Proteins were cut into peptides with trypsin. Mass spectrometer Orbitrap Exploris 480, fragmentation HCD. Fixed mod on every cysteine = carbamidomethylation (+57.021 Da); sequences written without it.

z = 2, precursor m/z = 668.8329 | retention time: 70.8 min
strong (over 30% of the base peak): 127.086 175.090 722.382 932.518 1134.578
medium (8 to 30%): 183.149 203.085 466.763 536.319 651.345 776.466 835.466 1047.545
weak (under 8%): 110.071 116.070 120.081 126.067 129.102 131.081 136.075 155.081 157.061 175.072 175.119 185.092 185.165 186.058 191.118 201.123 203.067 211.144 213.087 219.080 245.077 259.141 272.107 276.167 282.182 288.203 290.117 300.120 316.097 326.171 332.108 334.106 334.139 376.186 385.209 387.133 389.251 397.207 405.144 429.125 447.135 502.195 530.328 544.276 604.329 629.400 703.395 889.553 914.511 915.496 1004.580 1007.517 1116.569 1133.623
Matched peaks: immonium F at 120.081, internal SD-CO at 175.072, a2 at 175.090, y1 at 175.119, internal PI-CO at 183.149, internal DP-CO at 185.092, internal SD at 203.067, b2 at 203.085, internal PI at 211.144, internal DP at 213.087, internal MS at 219.080, y2-NH3 at 259.141, b3-H2O at 272.107, y2 at 276.167, internal PIA at 282.182, b3 at 290.117, internal SDP at 300.120, internal MSD-H2O at 316.097, internal DPI at 326.171, internal MSD at 334.106, internal ADF at 334.139, internal DFL at 376.186, b4-H2O at 387.133, y3 at 389.251, internal DPIA at 397.207, b4 at 405.144, y8²⁺ at 466.763, b5 at 502.195, y4 at 536.319, internal PIADF at 544.276, y5 at 651.345, y6 at 722.382, y7 at 835.466, y8-H2O at 914.511, y8-NH3 at 915.496, y8 at 932.518, y9 at 1047.545, y10-H2O at 1116.569, y10 at 1134.578
Best hit: AMSDPIADFLTR 0.99
Modified residues: none; Molecular formula: C58H93N15O19S; Calculated monoisotopic mass: 1335.6493 Da; Precursor error: +1.5 ppm; Explained intensity: 81%; Neutral mass: 1335.651 Da; Residues the ladder does not order: A1-M2